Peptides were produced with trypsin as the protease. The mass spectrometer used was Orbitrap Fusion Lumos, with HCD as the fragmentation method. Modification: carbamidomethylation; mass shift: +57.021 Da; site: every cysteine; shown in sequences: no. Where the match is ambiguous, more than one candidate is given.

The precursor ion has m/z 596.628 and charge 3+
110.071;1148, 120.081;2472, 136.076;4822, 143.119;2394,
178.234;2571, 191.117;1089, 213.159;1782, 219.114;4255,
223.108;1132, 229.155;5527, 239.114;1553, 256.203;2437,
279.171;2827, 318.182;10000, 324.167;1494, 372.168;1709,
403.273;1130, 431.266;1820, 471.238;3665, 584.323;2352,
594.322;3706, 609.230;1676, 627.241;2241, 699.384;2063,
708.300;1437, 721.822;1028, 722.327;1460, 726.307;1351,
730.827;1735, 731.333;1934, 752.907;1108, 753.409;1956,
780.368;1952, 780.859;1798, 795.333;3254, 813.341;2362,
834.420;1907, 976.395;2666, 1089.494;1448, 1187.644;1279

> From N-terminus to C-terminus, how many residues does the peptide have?
16 residues in total.

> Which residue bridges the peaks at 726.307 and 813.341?
The step is 87.034; serine (S) has residue mass 87.032 and matches it.

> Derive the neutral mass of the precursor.
1786.862 Da = 3 × (m/z − 1.00728).

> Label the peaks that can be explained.
110.071 H immonium, 120.081 F immonium, 136.076 Y immonium, 229.155 y2, 239.114 b2, 324.167 int. SHV, 372.168 int. FSH, 471.238 int. FSHV, 609.230 b6-H2O, 627.241 b6, 699.384 y6, 708.300 b7-H2O, 721.822 b13-H2O^2, 722.327 b13-H2O^2 M+1, 726.307 b7, 730.827 b13^2, 731.333 b13^2 M+1, 780.368 b14^2, 795.333 b8-H2O, 813.341 b8, 976.395 b9, 1089.494 b10

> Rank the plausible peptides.
THN(deam)GESVSYLFSHVPL
Confidence: fairly confident
Other candidates: none

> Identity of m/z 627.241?
Peak at m/z 627.241, assigned b6: the first 6 residues (THNGES), charge 1+.